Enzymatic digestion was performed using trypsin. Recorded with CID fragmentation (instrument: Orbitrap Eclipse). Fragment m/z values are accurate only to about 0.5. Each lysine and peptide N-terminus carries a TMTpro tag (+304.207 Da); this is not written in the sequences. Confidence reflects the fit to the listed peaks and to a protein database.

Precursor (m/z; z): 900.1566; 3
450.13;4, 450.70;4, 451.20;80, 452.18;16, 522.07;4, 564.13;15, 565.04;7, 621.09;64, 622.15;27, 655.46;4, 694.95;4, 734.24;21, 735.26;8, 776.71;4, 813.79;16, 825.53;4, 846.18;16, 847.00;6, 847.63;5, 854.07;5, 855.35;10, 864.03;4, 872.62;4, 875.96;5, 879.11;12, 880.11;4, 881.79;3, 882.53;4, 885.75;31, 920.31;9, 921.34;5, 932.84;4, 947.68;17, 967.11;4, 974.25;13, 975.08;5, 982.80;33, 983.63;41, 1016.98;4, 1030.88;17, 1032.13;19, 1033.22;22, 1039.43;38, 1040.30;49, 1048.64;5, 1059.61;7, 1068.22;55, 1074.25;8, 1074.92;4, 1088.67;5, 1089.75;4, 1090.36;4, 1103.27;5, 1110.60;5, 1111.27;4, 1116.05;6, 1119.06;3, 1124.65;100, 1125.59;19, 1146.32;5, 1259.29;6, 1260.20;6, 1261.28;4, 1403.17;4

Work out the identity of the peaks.
  451.20 y1
  452.18 y1 M+1
  564.13 y2
  565.04 y2 M+1
  621.09 y3
  622.15 y3 M+1
  734.24 y4
  735.26 y4 M+1
  776.71 y12(2+)
  846.18 b5
  847.00 b5 M+1
  920.31 y6
  921.34 y6 M+1
  947.68 b15(2+)
  982.80 b16(2+)
  983.63 y16(2+)
  1030.88 b17-H2O(2+) or b17-NH3(2+)
  1032.13 b7
  1039.43 b17(2+)
  1068.22 b18(2+)
  1111.27 y18(2+)
  1124.65 b19(2+)
  1146.32 b8

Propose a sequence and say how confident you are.
ATQQISVNIEDM(ox)GADALGIK (prob. 99%)

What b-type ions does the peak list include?
b5, b7, b8, b15, b16, b17, b18 and b19.